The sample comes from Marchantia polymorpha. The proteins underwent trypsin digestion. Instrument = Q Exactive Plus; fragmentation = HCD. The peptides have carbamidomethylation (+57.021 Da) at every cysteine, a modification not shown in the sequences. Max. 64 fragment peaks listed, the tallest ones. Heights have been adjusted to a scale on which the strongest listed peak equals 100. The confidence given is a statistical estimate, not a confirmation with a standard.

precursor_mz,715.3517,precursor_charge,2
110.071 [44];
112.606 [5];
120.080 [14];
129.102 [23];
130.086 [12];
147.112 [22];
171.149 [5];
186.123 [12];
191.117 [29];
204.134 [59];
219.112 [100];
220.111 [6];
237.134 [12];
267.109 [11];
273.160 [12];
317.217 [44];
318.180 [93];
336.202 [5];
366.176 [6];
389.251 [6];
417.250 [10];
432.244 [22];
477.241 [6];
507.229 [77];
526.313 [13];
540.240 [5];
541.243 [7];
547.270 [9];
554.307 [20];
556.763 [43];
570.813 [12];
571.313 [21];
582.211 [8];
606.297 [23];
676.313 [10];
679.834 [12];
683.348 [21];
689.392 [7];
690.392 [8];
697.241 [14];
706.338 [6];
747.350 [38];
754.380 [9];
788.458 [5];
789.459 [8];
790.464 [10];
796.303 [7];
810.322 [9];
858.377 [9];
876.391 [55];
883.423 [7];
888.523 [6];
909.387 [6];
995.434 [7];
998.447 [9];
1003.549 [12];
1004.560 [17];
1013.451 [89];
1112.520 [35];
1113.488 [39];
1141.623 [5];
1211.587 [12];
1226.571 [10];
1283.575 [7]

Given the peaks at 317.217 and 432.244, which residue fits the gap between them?
A gap of 115.027 fits aspartate (D), residue mass 115.027.

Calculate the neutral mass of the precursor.
1428.689 Da, found by subtracting 1.00728 from the m/z and multiplying the difference by 2.

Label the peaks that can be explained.
147.112 [y1 +K], 204.134 [y2 +G], 317.217 [y3 +L], 432.244 [y4 +D], 547.270 [y5 +D], 676.313 [y6 +E], 747.350 [y7 +A], 876.391 [y8 +E], 1013.451 [y9 +H], 507.229 [y9(2+)], 1112.520 [y10 +V], 556.763 [y10(2+)], 1211.587 [y11 +V], 606.297 [y11(2+)], 679.834 [y12(2+) +F], 219.112 [b2 +AF], 318.180 [b3 +V], 417.250 [b4 +V], 554.307 [b5 +H], 683.348 [b6 +E], 754.380 [b7 +A], 883.423 [b8 +E], 998.447 [b9 +D], 1113.488 [b10 +D], 1226.571 [b11 +L], 129.102 [y1-H2O], 130.086 [y1-NH3], 186.123 [y2-H2O], 858.377 [y8-H2O], 995.434 [y9-H2O], 191.117 [a2], 389.251 [a4], 526.313 [a5], 706.338 [prec-H2O(2+)], 237.134 [VH internal], 267.109 [HE internal], 336.202 [VVH internal], 366.176 [VHE internal], 110.071 [Imm-H], 120.080 [Imm-F]

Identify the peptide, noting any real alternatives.
1. AFVVHEAEDDLGK [0.99]
Apparently also in the isolation window: SSIHDVVLVGGSTR, 2+, precursor 713.89. Ions: 477.241 [y5], 540.240 [b5], 689.392 [y7], 788.458 [y8]